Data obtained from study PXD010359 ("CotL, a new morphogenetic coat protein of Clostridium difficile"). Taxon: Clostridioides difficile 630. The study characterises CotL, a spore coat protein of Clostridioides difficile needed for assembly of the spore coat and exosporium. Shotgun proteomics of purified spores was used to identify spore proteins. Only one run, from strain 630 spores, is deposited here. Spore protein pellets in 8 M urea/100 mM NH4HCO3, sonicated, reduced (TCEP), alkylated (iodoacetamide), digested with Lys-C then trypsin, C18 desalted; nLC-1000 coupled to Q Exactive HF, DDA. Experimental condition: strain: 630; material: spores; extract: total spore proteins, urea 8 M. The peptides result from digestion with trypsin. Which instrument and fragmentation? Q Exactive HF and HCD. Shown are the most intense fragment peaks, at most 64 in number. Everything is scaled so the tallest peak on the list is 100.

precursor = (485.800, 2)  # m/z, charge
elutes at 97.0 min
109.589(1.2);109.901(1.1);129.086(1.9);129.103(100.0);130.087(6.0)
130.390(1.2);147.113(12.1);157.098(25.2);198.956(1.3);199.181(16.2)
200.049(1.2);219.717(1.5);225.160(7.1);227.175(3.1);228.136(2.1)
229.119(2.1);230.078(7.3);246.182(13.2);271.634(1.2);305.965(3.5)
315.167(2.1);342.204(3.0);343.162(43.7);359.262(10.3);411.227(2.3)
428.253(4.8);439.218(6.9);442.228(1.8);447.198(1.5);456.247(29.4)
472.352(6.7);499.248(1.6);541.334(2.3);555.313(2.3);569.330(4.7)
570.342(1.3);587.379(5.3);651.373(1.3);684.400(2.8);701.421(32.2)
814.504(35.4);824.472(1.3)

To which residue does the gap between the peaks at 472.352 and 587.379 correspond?
Gap 115.027: aspartate (D), residue mass 115.027.

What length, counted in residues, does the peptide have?
Residue count: 8.

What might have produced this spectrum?
[Carbamyl]-ILNDLIVK
Conf.: 0.90
Competing matches: none found

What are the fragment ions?
| m/z | ion |
|---|---|
| 129.103 | a1 |
| 343.162 | int. LND |
| 814.504 | y7 |
| 701.421 | y6 |
| 456.247 | int. LNDL |
| 157.098 | b1 |
| 199.181 | int. LI-CO |
| 246.182 | y2 |
| 147.113 | y1 |
| 359.262 | y3 |
| 230.078 | int. ND |
| 472.352 | y4 |
| 130.087 | y1-NH3 |
| 587.379 | y5 |
| 227.175 | int. LI |
| 342.204 | y6-H2O^2 |
| 684.400 | y6-NH3 |
| 228.136 | int. LN |
| 229.119 | int. DL |
| 499.248 | b4 |
| 570.342 | y5-NH3 |

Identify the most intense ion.
The m/z 129.103 peak is a1, meaning the first residue (I), charge 1+, minus CO.

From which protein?
Phage-related cell wall hydrolase (Endolysin) (CD630_18980, Q187L1), residues 30 to 37.

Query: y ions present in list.
y1, y2, y3, y4, y5, y6 and y7.